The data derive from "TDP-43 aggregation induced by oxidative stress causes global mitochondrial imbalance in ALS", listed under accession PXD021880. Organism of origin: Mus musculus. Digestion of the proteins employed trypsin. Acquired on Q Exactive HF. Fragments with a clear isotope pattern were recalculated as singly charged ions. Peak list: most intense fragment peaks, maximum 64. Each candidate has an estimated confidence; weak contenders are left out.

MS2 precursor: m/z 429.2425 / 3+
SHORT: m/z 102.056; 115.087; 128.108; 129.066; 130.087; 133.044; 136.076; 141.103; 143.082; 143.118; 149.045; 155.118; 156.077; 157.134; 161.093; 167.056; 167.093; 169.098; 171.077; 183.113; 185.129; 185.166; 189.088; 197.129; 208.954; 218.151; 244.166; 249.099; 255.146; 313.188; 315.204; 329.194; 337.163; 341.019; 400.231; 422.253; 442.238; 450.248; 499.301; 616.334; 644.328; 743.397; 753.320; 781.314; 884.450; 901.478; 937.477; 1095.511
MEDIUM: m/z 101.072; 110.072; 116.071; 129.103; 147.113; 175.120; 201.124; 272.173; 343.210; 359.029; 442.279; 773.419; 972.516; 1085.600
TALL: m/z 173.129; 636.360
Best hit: TVIAQHH(cam)VAPR
How sure: medium, 70%
What each peak is: 101.072 Q immonium; 110.072 H immonium; 141.103 internal-AP-CO; 157.134 internal-IA-CO; 169.098 internal-AP; 173.129 a_2; 175.120 y_1; 183.113 b_2-H2O; 185.129 internal-IA; 201.124 b_2; 255.146 y_2-NH3; 272.173 y_2; 313.188 internal-IAQ; 337.163 internal-AQH; 343.210 y_3; 442.279 y_4; 450.248 internal-IAQH; 636.360 y_5; 773.419 y_6; 884.450 y_7-NH3; 901.478 y_7; 972.516 y_8; 1085.600 y_9